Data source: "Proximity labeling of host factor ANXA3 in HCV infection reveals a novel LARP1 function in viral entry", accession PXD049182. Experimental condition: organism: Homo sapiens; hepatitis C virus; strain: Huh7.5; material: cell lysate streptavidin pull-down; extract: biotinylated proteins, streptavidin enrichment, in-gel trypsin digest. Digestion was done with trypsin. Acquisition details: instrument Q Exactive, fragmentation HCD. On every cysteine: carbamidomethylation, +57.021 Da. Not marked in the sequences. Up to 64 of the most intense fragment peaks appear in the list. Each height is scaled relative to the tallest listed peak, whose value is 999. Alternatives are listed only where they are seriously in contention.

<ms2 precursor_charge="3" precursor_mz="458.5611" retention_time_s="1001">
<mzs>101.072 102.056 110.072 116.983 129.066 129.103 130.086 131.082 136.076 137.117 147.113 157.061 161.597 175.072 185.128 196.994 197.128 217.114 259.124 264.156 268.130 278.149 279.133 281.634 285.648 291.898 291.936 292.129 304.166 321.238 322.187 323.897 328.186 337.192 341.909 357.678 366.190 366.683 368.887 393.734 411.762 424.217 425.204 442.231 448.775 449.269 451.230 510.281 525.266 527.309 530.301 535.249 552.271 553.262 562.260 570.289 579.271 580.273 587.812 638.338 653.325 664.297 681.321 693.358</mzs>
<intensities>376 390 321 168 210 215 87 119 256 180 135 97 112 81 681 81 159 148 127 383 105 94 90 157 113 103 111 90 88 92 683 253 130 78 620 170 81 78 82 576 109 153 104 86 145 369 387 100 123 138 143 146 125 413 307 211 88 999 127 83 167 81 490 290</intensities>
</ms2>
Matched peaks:
  185.128 y1
  322.187 y2
  161.597 y2++
  451.230 y3
  580.273 y4
  693.358 y5
  425.204 b3
  553.262 b4
  681.321 b5
  217.114 y3-H2O++
  562.260 y4-H2O
  281.634 y4-H2O++
  278.149 b2-H2O
  279.133 b2-NH3
  535.249 b4-H2O
  268.130 b4-H2O++
  664.297 b5-NH3
  102.056 a1
  525.266 a4
  653.325 a5
  424.217 int. R(+10)EQ
  101.072 immonium Q
  110.072 immonium H
Best hit: ER(+10)EQQIEEHR(+10) - very high, 99%
Modifications: a heavy SILAC label on R2 and a heavy SILAC label on R10; Chemical formula: C42[13C]12H88N12[15N]8O21; Monoisotopic mass: 1372.6598 Da; Share of listed intensity explained: 50%; Bonds covered: 7 of 9; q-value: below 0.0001; Protein: Drebrin (DBN1, Q16643); Precursor neutral mass: 1372.661 Da; Order taken from the database: E1-E3